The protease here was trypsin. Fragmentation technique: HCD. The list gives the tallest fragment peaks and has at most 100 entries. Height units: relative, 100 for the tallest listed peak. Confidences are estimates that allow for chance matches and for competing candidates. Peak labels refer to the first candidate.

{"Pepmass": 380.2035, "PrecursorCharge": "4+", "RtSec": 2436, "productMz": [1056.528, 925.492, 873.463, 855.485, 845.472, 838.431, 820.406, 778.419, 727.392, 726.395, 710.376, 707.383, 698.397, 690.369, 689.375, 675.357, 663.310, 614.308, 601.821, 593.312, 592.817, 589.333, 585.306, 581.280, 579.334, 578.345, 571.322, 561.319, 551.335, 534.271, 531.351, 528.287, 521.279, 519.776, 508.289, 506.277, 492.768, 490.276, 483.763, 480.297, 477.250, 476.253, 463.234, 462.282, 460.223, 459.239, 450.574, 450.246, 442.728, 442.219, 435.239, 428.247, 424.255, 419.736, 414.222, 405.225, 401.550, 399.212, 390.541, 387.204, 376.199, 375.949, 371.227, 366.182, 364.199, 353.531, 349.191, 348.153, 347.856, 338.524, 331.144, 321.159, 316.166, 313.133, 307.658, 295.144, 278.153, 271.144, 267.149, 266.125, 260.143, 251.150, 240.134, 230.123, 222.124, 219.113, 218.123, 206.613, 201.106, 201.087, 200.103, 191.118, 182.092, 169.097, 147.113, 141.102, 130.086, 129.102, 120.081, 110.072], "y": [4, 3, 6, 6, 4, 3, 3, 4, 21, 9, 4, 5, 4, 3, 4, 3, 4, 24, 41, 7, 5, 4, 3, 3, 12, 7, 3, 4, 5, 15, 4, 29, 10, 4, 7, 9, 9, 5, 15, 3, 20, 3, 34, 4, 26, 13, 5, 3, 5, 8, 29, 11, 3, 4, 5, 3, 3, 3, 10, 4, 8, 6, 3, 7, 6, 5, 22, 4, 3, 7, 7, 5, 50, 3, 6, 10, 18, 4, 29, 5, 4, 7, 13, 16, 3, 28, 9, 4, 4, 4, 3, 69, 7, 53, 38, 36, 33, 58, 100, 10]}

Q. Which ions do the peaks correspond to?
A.
m/z 147.11: y1 +K
m/z 278.15: y2 +M
m/z 349.19: y3 +A
m/z 477.25: y4 +Q
m/z 614.31: y5 +H
m/z 307.66: y5^2
m/z 727.39: y6 +L
m/z 364.20: y6^2
m/z 855.49: y7 +K
m/z 428.25: y7^2
m/z 492.77: y8^2 +E
m/z 528.29: y9^2 +A
m/z 601.82: y10^2 +F
m/z 401.55: y10^3
m/z 675.36: y11^2 +F
m/z 450.57: y11^3
m/z 169.10: b2 +PA
m/z 316.17: b3 +F
m/z 463.23: b4 +F
m/z 534.27: b5 +A
m/z 663.31: b6 +E
m/z 521.28: b9^2 +KLH
m/z 347.86: b9^3
m/z 585.31: b10^2 +Q
m/z 390.54: b10^3
m/z 414.22: b11^3 +A
m/z 129.10: y1-18
m/z 130.09: y1-17
m/z 260.14: y2-18
m/z 459.24: y4-18
m/z 460.22: y4-17
m/z 419.74: y7-17^2
m/z 483.76: y8-18^2
m/z 519.78: y9-17^2
m/z 592.82: y10-18^2
m/z 593.31: y10-17^2
m/z 387.20: b7-18^2
m/z 141.10: a2
m/z 435.24: a4
m/z 506.28: a5
m/z 375.95: p-17^4
m/z 191.12: internal AF-28
m/z 200.10: internal QA
m/z 201.09: internal AE
m/z 219.11: internal AF
m/z 251.15: internal LH
m/z 266.13: internal HQ
m/z 267.15: internal FF-28
m/z 295.14: internal FF
m/z 331.14: internal QAM
m/z 348.15: internal FAE
m/z 366.18: internal AFF
m/z 371.23: internal EKL
m/z 450.25: internal LHQA
m/z 476.25: internal FAEK
m/z 508.29: internal EKLH
m/z 110.07: H immonium
m/z 120.08: F immonium
m/z 376.20: p-17^4 iso1

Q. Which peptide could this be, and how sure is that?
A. PAFFAEKLHQAMK (confident)